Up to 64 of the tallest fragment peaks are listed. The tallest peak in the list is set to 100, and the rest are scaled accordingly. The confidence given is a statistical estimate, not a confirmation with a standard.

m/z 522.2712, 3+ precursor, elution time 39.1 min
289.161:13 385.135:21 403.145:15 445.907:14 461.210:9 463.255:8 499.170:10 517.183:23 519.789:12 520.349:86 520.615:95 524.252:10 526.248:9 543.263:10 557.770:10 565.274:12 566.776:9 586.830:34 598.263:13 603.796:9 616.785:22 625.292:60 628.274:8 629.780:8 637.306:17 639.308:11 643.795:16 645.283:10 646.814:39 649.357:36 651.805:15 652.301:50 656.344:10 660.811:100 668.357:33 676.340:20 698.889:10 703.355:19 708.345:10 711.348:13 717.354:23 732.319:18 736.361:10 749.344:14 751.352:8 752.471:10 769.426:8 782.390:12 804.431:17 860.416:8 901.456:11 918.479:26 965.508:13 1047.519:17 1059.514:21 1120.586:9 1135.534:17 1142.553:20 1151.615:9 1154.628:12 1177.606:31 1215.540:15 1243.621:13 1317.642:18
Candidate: DGTENKSKFGANAIL
Posterior probability: 0.99
Modifications: none | Chemical formula: C67H109N19O24 | Calculated mass: 1563.7893 Da | Intensity explained: 31% | Bond coverage: 9 of 14 | Neutral mass: 1563.792 Da | Residues the ladder does not order: D1-E4, F9-A11
Marked peaks: b4-H2O at 385.135; b4 at 403.145; b5 at 517.183; b12-NH3^2 at 616.785; b12^2 at 625.292; b6 at 645.283; b13-H2O^2 at 651.805; b13-NH3^2 at 652.301; b13^2 at 660.811; b14-H2O^2 at 708.345; b14^2 at 717.354; b7 at 732.319; b8 at 860.416; b11 at 1135.534

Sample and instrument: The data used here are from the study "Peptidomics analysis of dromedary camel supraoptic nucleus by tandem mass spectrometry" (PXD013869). The origin of the sample is Camelus dromedarius. Seasonal peptidomics of the dromedary camel supraoptic nucleus, part of a study linking hypothalamo-neurohypophyseal system adaptation to summer dehydration. Tissue extracts from summer (n=3) and winter (n=4) animals were pooled by season, fractionated by HPLC, and peptide-containing fractions were characterized by LC-MS/MS for qualitative comparison. Was there a digestion step? No, the peptides were measured without protease treatment. Note that the instrument was impact HD.